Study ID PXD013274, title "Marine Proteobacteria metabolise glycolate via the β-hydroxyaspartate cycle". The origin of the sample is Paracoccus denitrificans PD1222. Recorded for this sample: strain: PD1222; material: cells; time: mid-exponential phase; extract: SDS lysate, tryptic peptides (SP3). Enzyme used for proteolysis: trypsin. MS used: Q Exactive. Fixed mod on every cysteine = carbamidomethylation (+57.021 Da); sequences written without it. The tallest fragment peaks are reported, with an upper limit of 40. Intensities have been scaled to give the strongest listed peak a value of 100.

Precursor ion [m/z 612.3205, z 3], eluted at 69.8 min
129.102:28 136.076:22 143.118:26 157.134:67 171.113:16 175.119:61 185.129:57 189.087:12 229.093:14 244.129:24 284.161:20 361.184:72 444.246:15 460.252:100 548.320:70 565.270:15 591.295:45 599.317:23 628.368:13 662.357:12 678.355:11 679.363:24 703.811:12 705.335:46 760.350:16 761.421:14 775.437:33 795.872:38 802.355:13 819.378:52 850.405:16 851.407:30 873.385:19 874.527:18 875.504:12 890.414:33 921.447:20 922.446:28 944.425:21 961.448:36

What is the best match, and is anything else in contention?
LASDKLFVAANNMVGER
Match confidence: confident

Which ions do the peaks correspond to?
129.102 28 ?
136.076 22 ?
143.118 26 internal VA-CO
157.134 67 a2+
171.113 16 internal VA
175.119 61 y1+
185.129 57 b2+
189.087 12 ?
229.093 14 internal NN
244.129 24 internal DK
284.161 20 ?
361.184 72 y3+
444.246 15 internal SDKL
460.252 100 y4+
548.320 70 ?
565.270 15 ?
591.295 45 y5+
599.317 23 ?
628.368 13 b6+
662.357 12 ?
678.355 11 ?
679.363 24 ?
703.811 12 ?
705.335 46 y6+
760.350 16 ?
761.421 14 ?
775.437 33 b7+
795.872 38 ?
802.355 13 y7-NH3+
819.378 52 y7+
850.405 16 ?
851.407 30 ?
873.385 19 y8-NH3+
874.527 18 ?
875.504 12 ?
890.414 33 y8+
921.447 20 ?
922.446 28 ?
944.425 21 y9-NH3+
961.448 36 y9+

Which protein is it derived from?
Polysaccharide biosynthesis protein CapD (Pden_0093, A1AY66), residues 140 to 156.

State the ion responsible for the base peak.
That's y4+ at m/z 460.252, in other words the last 4 residues (VGER), charge 1+.

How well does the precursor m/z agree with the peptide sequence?
-0.6 ppm, based on a calculated m/z of 612.3208.

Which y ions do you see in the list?
y1, y3, y4, y5, y6, y7, y8 and y9.